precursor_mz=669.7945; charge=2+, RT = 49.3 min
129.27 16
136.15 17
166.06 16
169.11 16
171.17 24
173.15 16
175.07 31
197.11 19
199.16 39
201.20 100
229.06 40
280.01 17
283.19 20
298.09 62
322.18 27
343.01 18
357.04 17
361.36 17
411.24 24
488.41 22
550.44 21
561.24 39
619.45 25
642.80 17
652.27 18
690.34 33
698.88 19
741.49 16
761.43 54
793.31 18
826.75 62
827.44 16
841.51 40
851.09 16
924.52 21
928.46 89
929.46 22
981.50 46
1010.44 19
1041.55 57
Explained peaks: 136.15 [immonium Y] | 175.07 [y1] | 201.20 [a2] | 229.06 [b2] | 361.36 [y3] | 561.24 [y5] | 690.34 [y6] | 761.43 [y7] | 924.52 [y8] | 981.50 [y9]
Plausible peptides: {"DLEGYAEEAGER": "confident"}
Mods: none | Formula: C55H83N15O24 | Monoisotopic mass: 1337.5735 Da | Error: +0.7 ppm | Bonds covered: 8 of 11 | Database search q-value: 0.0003 | Measured neutral mass: 1337.574 Da | Order not shown by the fragments: D1-L2, E8-A9, G10-E11

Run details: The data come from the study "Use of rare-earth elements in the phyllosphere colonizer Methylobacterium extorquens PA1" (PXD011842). The sample was taken from Methylorubrum extorquens PA1. The sample: strain: PA1; material: bacterial cells. The protein sample was treated with trypsin for digestion. Instrument and fragmentation method: Orbitrap Fusion, HCD. Fragment m/z values are accurate only to about 0.5.